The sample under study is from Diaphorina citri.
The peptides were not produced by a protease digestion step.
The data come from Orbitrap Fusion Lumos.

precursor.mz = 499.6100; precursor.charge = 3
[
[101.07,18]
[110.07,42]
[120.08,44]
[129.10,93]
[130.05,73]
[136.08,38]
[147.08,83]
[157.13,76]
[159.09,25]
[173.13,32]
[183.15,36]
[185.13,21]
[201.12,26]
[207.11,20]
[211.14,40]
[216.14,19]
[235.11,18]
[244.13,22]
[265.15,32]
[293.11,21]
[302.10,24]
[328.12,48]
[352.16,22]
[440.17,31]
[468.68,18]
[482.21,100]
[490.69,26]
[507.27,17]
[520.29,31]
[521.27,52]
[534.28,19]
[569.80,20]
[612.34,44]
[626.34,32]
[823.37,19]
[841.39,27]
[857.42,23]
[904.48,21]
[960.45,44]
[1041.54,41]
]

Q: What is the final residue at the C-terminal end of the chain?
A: Glutamine, Q.

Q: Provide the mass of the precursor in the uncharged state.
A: The m/z less the proton mass (1.00728), all multiplied by 3, is 1495.808 Da.

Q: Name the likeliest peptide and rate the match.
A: ALYEKGELHPLVQ
Est. probability: 99%
Also possible: none in contention

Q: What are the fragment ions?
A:
m/z 147.08: y1
m/z 185.13: b2
m/z 904.48: b8
m/z 1041.54: b9
m/z 521.27: b9(2+)
m/z 569.80: b10(2+)
m/z 626.34: b11(2+)
m/z 130.05: y1-17
m/z 157.13: a2
m/z 101.07: Imm-Q
m/z 110.07: Imm-H
m/z 136.08: Imm-Y